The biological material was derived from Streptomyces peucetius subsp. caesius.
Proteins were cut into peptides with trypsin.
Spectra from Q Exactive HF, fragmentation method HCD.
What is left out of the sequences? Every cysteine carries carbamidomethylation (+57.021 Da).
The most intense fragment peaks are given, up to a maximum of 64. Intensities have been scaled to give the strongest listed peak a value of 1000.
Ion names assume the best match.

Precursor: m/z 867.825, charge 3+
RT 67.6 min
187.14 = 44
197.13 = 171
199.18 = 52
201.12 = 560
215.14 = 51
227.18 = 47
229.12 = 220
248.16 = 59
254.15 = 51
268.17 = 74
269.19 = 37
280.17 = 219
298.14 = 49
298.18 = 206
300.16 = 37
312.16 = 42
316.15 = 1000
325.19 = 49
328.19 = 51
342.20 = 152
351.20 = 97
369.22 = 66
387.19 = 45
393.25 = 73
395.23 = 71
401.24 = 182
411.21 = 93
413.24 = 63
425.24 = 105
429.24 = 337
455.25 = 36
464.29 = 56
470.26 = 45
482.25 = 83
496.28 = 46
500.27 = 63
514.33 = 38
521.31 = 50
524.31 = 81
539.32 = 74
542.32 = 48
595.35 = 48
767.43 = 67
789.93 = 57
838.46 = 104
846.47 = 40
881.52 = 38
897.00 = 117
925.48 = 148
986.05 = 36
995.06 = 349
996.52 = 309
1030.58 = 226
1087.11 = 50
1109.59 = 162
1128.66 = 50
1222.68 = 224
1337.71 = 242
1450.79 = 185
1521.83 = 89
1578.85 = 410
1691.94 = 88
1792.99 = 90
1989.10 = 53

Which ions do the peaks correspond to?
y2 +TK 248.16
y3 +F 395.23
y8 925.48
y9 +A 996.52
y10 +I 1109.59
y11 +L 1222.68
y12 +D 1337.71
y13 +L 1450.79
y14 +A 1521.83
y15 +G 1578.85
y15++ 789.93
y16 +I 1691.94
y16++ 846.47
y17 +T 1792.99
y17++ 897.00
y19 +PV 1989.10
y19++ 995.06
y20++ +A 1030.58
y21++ +I 1087.11
b2 +TV 201.12
b3 +D 316.15
b4 +L 429.24
b5 +I 542.32
y7-NH3++ 411.21
y19-H2O++ 986.05
b3-H2O 298.14
b5-H2O 524.31
b6-H2O 595.35
a4 401.24
int. TI-CO 187.14
int. PV 197.13
int. LI-CO 199.18
int. TI 215.14
int. LI 227.18
int. DL 229.12
int. APV 268.17
int. PVT-H2O 280.17
int. PVT 298.18
int. ALD 300.16
int. VDL 328.19
int. DLI 342.20
int. APVT 369.22
int. DLIA 413.24
int. PVTIGA 539.32

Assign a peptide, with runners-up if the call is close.
TVDLIAPVTIGALDLIASGRTEFTK 99%

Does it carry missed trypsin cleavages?
1 found, after R20.

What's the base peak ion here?
The annotation at m/z 316.15 is b3, which stands for the first 3 residues (TVD), charge 1+.

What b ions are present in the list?
b2, b3, b4 and b5.

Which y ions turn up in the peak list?
y2, y3, y8, y9, y10, y11, y12, y13, y14, y15, y16, y17, y19, y20 and y21.